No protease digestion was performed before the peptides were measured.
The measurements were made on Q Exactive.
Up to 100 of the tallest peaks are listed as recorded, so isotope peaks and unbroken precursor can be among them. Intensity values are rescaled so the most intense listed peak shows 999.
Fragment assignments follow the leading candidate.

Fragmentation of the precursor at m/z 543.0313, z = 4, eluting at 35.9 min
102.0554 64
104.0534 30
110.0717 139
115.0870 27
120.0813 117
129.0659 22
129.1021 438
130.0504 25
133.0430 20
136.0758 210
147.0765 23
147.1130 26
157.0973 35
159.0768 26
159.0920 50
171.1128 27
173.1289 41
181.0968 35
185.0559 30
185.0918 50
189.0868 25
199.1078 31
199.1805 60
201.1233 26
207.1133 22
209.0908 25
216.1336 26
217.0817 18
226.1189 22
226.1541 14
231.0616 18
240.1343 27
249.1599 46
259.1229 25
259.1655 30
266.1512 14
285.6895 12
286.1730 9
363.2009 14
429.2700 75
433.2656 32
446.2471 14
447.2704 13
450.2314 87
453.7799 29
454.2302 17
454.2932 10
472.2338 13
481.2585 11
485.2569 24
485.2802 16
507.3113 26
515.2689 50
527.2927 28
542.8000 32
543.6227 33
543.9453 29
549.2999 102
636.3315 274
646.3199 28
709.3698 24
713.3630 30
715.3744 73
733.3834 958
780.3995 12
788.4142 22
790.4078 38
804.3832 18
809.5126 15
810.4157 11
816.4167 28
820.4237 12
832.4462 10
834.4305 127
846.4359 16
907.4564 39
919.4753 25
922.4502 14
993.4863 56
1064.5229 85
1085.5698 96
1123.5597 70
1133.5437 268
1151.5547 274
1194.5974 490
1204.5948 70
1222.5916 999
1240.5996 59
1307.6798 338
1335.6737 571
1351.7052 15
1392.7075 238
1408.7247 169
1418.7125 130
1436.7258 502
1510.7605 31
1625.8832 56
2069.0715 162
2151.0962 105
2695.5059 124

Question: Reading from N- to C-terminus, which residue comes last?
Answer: Residue: serine (S).

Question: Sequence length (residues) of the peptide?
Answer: 22 amino acid residues.

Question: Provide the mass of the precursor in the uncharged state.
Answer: With 1.00728 as the proton mass, (m/z − 1.00728) × 4 = 2168.096 Da.

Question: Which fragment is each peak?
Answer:
- b13, 1222.5916
- y7, 733.3834
- b14, 1335.6737
- b15, 1436.7258
- a13, 1194.5974
- a14, 1307.6798
- b12, 1151.5547
- y6, 636.3315
- b12-H2O, 1133.5437
- a15, 1408.7247
- b15-H2O, 1418.7125
- y8, 834.4305
- imm(F), 120.0813
- y5, 549.2999
- y4, 450.2314
- b11, 1064.5229
- y7-H2O, 715.3744
- a12, 1123.5597
- b10, 993.4863
- internal PS, 185.0918
- internal PS-CO, 157.0973
- internal TP-H2O, 181.0968
- internal TP, 199.1078
- y8-H2O, 816.4167
- internal PSVSR, 527.2927
- internal TP-CO, 171.1128
- internal SA, 159.0768
- y2-H2O, 189.0868
- y3, 363.2009
- y5-H2O^2+, 266.1512
- b9, 922.4502

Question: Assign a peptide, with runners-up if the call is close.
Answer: RSGGSRSFSAASAITPSVSRTS
Confidence: 0.99
Lower-ranked matches: n/a

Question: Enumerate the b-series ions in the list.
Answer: b9, b10, b11, b12, b13, b14 and b15.

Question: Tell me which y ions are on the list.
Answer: y3, y4, y5, y6, y7 and y8.